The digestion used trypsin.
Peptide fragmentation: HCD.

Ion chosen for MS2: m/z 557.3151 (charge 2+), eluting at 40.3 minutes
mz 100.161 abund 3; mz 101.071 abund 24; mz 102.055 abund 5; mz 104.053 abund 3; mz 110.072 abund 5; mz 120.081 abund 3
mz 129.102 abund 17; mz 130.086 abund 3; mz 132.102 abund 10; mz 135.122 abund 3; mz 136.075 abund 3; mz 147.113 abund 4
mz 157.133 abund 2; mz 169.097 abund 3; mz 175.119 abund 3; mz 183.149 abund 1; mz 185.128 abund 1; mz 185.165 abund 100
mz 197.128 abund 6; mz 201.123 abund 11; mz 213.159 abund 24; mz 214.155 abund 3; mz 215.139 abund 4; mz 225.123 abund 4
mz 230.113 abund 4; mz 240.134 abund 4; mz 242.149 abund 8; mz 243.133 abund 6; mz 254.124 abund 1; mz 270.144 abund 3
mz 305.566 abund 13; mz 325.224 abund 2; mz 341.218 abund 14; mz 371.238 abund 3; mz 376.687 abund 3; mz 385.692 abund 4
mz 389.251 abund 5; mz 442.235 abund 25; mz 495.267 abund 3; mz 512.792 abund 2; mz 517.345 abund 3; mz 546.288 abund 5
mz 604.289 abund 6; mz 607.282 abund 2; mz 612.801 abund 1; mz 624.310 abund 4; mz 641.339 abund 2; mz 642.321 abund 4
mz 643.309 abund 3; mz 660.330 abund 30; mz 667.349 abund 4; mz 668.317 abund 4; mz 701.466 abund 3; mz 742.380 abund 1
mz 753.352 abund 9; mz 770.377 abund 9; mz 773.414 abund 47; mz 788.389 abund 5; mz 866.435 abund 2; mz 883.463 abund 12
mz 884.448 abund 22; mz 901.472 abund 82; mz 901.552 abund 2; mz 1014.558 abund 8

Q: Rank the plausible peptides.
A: {"VIQLNREEL": "99%"}

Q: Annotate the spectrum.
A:
ion	m/z
immonium Q	101.071
immonium E	102.055
y1	132.102
a2	185.165
b2	213.159
int. IQ-CO	214.155
int. IQ	242.149
y2-H2O	243.133
b3	341.218
y7-H2O++	442.235
y4	546.288
y5-H2O	642.321
y5-NH3	643.309
y5	660.330
y6	773.414
y7-H2O	883.463
y7-NH3	884.448
y7	901.472
y8	1014.558

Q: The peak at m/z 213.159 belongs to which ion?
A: The m/z 213.159 peak is b2, meaning the first 2 residues (VI), charge 1+.